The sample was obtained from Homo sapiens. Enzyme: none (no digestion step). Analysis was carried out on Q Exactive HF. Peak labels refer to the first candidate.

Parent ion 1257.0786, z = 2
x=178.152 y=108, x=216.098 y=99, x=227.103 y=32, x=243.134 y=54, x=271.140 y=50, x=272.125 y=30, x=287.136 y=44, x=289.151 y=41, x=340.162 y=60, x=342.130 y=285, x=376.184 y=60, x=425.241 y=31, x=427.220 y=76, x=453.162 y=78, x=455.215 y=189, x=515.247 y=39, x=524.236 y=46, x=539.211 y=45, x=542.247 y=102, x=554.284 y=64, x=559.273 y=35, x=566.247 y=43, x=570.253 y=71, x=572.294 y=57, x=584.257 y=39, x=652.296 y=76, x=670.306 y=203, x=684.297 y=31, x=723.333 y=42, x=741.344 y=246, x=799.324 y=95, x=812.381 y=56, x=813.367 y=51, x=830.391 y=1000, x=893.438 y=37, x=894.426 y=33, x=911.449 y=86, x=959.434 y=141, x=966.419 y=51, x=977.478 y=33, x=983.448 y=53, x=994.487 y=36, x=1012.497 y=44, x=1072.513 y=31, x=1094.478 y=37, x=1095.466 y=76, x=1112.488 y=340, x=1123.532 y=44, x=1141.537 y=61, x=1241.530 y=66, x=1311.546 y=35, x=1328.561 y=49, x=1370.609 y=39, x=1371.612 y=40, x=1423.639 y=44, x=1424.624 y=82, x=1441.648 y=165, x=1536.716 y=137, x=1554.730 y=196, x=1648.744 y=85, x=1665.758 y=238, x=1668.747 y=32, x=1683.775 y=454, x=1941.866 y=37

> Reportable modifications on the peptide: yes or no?
No modifications to list.

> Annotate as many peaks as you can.
289.151  y3
376.184  y4
830.391  y8
959.434  y9
1072.513  y10
1941.866  y18
243.134  b2
572.294  b5
911.449  b8
1012.497  b9
1141.537  b10
1370.609  b12
1441.648  b13
1554.730  b14
1683.775  b15
271.140  y3-H2O
272.125  y3-NH3
812.381  y8-H2O
813.367  y8-NH3
425.241  b4-H2O
554.284  b5-H2O
893.438  b8-H2O
894.426  b8-NH3
994.487  b9-H2O
1123.532  b10-H2O
1423.639  b13-H2O
1424.624  b13-NH3
1536.716  b14-H2O
1665.758  b15-H2O
216.098  internal SQ
227.103  internal EP
287.136  internal SQA
340.162  internal PNQ
342.130  internal PED
427.220  internal LSEP
455.215  internal PEDL
542.247  internal PEDLS
570.253  internal PNQTE
670.306  internal PEDLSQ
684.297  internal PNQTEN
1371.612  b12 iso1

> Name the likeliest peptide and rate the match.
ELLSEPNQTENDALEPEDLSQAA
Confidence in the match: 0.99